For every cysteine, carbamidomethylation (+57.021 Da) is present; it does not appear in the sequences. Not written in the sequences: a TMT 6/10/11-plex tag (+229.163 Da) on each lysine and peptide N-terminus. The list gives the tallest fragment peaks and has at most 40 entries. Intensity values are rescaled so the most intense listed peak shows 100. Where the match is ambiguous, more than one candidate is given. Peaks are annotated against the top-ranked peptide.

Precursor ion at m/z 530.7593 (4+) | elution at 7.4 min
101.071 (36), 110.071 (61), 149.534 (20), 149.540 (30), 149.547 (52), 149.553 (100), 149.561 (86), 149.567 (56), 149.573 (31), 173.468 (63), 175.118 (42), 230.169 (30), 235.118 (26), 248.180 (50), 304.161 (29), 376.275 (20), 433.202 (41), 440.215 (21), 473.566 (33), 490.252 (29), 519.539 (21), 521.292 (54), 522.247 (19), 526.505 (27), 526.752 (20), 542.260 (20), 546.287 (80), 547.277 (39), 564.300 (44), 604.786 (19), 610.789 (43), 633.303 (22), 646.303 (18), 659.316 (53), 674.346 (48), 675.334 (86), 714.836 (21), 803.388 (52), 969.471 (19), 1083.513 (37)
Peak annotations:
* 175.12 = y1 +R
* 304.16 = y2 +E
* 433.20 = y3 +E
* 546.29 = y4 +L
* 674.35 = y5 +Q
* 969.47 = y8 +GTH
* 1083.51 = y9 +N
* 542.26 = y9²⁺
* 610.79 = y10²⁺ +H
* 659.32 = y11²⁺ +P
* 490.25 = b2 +ME
* 547.28 = b3 +G
* 675.33 = b4 +Q
* 803.39 = b5 +Q
* 604.79 = b9²⁺
* 646.30 = b10-H2O²⁺
* 714.84 = b11-H2O²⁺
* 526.51 = prec-NH3⁴⁺
* 235.12 = internal-PH
* 101.07 = imm. Q
* 110.07 = imm. H
* 230.17 = cleaved tag
* 526.75 = prec-NH3⁴⁺ M+1
Candidates, best first:
- MEGQQPHNGTHQLEER	99%
Monoisotopic mass: 2119.0068 Da
Error: +0.6 ppm
Explained intensity: 55%
Bonds covered: 13 of 15
Protein match: Serine/threonine-protein kinase-like protein (CTHT_0055480, G0SC09)
Residues: 477-492
Protein's organism: Chaetomium thermophilum
Order not shown by the fragments: M1-E2, T10-H11

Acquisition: In terms of species, the sample is from Thermochaetoides thermophila. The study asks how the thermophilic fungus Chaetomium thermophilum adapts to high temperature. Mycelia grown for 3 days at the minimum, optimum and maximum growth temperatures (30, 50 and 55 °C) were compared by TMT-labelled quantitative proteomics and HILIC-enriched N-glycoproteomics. Conditions of this sample: strain: CGMCC 3.17990; material: mycelium; medium: CCM medium; time: 3 days growth; temperature: 30, 50 and 55 °C mixed in one TMT set; fraction: 1. Peptides were produced with trypsin as the protease. Acquired on Q Exactive Plus with HCD.